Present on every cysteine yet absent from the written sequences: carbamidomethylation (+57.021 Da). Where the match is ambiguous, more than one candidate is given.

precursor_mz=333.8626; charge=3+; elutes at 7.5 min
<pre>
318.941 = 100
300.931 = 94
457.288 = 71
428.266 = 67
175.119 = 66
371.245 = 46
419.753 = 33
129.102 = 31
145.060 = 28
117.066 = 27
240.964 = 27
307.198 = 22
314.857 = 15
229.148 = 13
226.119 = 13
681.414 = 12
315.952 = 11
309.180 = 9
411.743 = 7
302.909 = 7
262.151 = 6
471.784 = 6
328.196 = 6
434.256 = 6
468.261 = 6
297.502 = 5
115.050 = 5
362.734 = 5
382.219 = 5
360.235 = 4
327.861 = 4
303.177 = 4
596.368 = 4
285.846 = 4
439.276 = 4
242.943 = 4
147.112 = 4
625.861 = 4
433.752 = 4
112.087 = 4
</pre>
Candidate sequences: {"GSNKRPGKR": "very likely"}
Molecular formula: C40H74N18O12; Theoretical neutral mass: 998.5734 Da; Precursor error: -7.4 ppm; Matched intensity: 53%; Backbone bonds with an ion: 7 of 8; Species: Homo sapiens; Measured neutral mass: 998.566 Da
Labelled peaks:
y4 457.288
y7(2+) 428.266
y1 175.119
y6(2+) 371.245
y7-NH3(2+) 419.753
b2 145.060
a2 117.066
y5(2+) 307.198
y8(3+) 314.857
y4(2+) 229.148
y8(2+) 471.784
y6-NH3(2+) 362.734
y3 360.235
prec-H2O(3+) 327.861
y5-NH3 596.368
y7(3+) 285.846
y4-H2O 439.276
imm(R-NH3) 112.087

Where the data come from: The sample derives from Homo sapiens. Sample details: material: cell line; strain: PEO1. Protein cleavage by trypsin. These are HCD spectra.